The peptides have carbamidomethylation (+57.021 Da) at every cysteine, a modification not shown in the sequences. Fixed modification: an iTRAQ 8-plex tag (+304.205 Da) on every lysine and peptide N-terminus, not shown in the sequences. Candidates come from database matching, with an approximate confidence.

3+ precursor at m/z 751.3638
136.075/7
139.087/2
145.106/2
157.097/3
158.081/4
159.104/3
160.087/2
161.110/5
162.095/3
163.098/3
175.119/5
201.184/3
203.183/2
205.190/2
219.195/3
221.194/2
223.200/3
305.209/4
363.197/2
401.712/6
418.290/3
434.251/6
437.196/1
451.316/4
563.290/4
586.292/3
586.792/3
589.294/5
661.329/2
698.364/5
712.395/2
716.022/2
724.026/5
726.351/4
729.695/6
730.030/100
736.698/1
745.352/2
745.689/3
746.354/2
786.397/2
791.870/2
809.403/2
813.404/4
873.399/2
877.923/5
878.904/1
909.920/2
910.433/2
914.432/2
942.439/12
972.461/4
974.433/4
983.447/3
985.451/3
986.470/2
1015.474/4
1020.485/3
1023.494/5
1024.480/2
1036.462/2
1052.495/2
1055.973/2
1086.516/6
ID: EEYM[+15.9949]YIATEGRPETSR - high
PTMs: oxidation on M4
Molecular formula: C89[13C]7H150N25[15N]O34S
Theoretical neutral mass: 2251.0734 Da
Precursor error: -1.7 ppm
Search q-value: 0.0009
Source protein: Uncharacterized protein (PHATRDRAFT_50592, B7GEL9)
Location: 368-383
Explained peaks: precursor-CH4SO+++ at 730.030, Y immonium at 136.075, y7++ at 401.712, b1+ at 434.251, y10-NH3+ at 1086.516, y15-CH4SO++ at 877.923, a3+ at 698.364, y1+ at 175.119, y5+ at 589.294, b3+ at 726.351, y9-NH3+ at 1015.474, b2+ at 563.290, b5-CH4SO+ at 972.461, precursor-NH3+++ at 745.689, y3+ at 363.197, y15++ at 909.920, b4-CH4SO+ at 809.403, b5+ at 1036.462, b4+ at 873.399, precursor-H2O+++ at 745.352, y8-NH3+ at 914.432

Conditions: Source species: Phaeodactylum tricornutum. Sample conditions: material: cells. Protease: trypsin. The spectra were recorded on LTQ Orbitrap Velos.